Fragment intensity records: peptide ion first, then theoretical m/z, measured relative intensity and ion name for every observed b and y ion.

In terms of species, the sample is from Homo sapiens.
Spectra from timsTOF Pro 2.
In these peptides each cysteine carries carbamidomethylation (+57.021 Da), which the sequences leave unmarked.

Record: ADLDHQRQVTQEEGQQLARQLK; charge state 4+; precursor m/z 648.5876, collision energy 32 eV
418.70	62	b7^2
428.77	94	y7^2
532.27	62	b9^2
544.36	25	y4
582.79	58	b10^2
585.83	11	y10^2
615.39	43	y5
646.82	53	b11^2
650.35	100	y11^2
711.34	83	b12^2
714.38	57	y12^2
728.48	44	y6
764.91	60	y13^2
775.86	66	b13^2
804.37	75	b14^2
814.44	80	y14^2
964.46	47	b8
1041.62	19	y9
1063.53	41	b9
1164.58	45	b10
1166.57	71	b20^2

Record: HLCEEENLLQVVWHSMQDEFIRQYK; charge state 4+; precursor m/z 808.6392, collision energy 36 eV
251.15	45	b2
399.66	58	b6^2
411.18	9	b3
427.75	65	y6^2
456.68	34	b7^2
492.27	49	y7^2
513.22	45	b8^2
540.22	38	b4
549.78	43	y8^2
569.76	42	b9^2
594.34	60	y4
613.81	42	y9^2
633.79	58	b10^2
669.27	40	b5
683.33	50	b11^2
707.42	21	y5
722.85	33	y11^2
791.38	32	y12^2
798.31	35	b6
854.49	25	y6
884.42	46	y13^2
912.35	100	b7
933.95	69	y14^2
983.49	61	y15^2
1025.44	29	b8
1047.51	39	y16^2
1104.06	43	y17^2
1138.52	30	b9
1189.53	45	b19^2
1217.62	44	y19^2
1266.58	33	b10
1282.14	21	y20^2
1444.69	18	y11
1464.72	23	b12
1581.75	23	y12

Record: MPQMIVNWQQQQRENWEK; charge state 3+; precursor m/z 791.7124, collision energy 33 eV
357.16	66	b3
431.21	39	y6^2
488.20	80	b4
601.28	10	b5
623.30	100	y9^2
687.33	77	y10^2
780.37	60	y11^2
814.40	43	b7
837.39	81	y12^2
886.93	76	y13^2
899.43	59	b14^2
943.47	55	y14^2
956.45	64	b15^2
989.48	77	y7
1000.47	85	b8
1008.99	85	y15^2
1049.49	79	b16^2
1073.02	48	y16^2
1114.01	43	b17^2
1121.54	51	y17^2

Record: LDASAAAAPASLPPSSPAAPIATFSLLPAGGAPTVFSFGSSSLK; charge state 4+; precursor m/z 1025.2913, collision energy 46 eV
387.19	100	b4
521.29	43	y5
529.26	72	b6
578.31	40	y6
600.30	65	b7
628.83	58	y12^2
671.34	46	b8
692.86	61	y14^2
721.37	39	y15^2
725.38	15	y7
805.41	93	y17^2
812.41	40	y8
839.43	60	b10
861.96	47	y18^2
918.50	49	y19^2
926.46	42	b11
959.48	43	y9
1039.54	65	b12
1136.59	35	b13
1233.65	47	b14
1256.65	24	y12
1320.68	50	b15
1407.71	17	b16
1481.78	51	y31^2
1512.77	50	y16
1530.31	33	y32^2
1609.82	26	y17

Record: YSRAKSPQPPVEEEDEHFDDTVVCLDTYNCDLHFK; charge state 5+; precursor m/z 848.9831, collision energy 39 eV
294.18	48	y2
431.24	51	y3
459.74	94	b8^2
467.22	5	y7^2
478.24	25	b4
508.27	100	b9^2
548.75	72	y8^2
556.80	18	b10^2
599.27	70	y9^2
606.33	55	b11^2
606.34	54	b5
656.78	88	y10^2
659.35	22	y5
693.37	29	b6
713.33	51	y11^2
790.42	25	b7
793.34	91	y12^2
819.38	34	y6
842.88	53	y13^2
857.41	56	b15^2
892.41	10	y14^2
918.48	33	b8
921.93	50	b16^2
933.42	57	y7
990.46	31	b17^2
1096.49	40	y8
1179.02	34	b20^2
1197.54	36	y9
1229.54	24	b21^2
1279.08	27	b22^2
1312.56	15	y10
1328.61	44	b23^2
1425.65	50	y11
1585.68	28	y12

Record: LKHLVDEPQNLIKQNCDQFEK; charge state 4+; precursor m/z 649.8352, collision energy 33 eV
276.16	72	y2
353.72	77	b6^2
379.25	68	b3
418.24	70	b7^2
423.22	56	y3
466.76	75	b8^2
492.33	20	b4
530.79	47	b9^2
551.28	26	y4
587.81	92	b10^2
591.40	33	b5
598.77	84	y9^2
644.36	47	b11^2
655.31	46	y10^2
666.31	51	y5
706.42	51	b6
711.86	56	y11^2
768.88	76	y12^2
832.91	16	y13^2
835.47	100	b7
881.43	56	y14^2
932.52	25	b8
940.38	28	y7
1053.00	44	y17^2
1060.58	36	b9
1068.44	42	y8
1174.62	24	b10
1196.54	36	y9
1287.71	34	b11
1309.62	41	y10
1536.75	7	y12

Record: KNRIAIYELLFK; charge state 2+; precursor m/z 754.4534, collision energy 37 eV
294.18	62	y2
399.25	100	b3
407.27	65	y3
512.33	48	b4
520.35	50	y4
649.39	47	y5
859.51	58	b7
988.56	54	b8
996.58	35	y8
1101.64	42	b9
1214.73	7	b10
1361.79	42	b11

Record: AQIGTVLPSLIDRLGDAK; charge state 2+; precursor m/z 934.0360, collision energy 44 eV
471.26	90	b5
570.32	37	b6
659.38	21	y6
683.41	47	b7
774.41	100	y7
867.49	45	b9
887.49	63	y8
1184.66	46	y11

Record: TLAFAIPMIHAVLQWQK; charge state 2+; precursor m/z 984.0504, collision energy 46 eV
433.24	71	b4
461.25	57	y3
504.28	68	b5
589.31	65	y4
617.37	75	b6
702.39	40	y5
801.46	50	y6
1009.56	28	y8
1095.60	66	b10
1265.71	21	b12
1350.74	100	y11
1378.79	88	b13
1463.82	42	y12
1534.86	24	y13

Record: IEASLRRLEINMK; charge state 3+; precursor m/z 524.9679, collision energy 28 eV
243.13	72	b2
401.20	64	b4
470.29	89	b8^2
505.28	57	y4
534.81	62	b9^2
591.35	25	b10^2
630.37	85	y10^2
634.32	61	y5
648.38	100	b11^2
665.88	65	y11^2
713.90	92	b12^2
730.41	96	y12^2
939.57	36	b8

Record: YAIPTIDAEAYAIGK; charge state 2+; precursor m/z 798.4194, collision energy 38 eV
235.11	42	b2
317.22	47	y3
348.19	65	b3
546.29	100	b5
551.32	58	y5
622.36	62	y6
659.38	36	b6
751.40	60	y7
822.44	32	y8
937.46	69	y9
1045.52	22	b10
1050.55	45	y10
1151.59	55	y11
1208.58	25	b11
1248.65	72	y12
1279.62	37	b12
1361.73	17	y13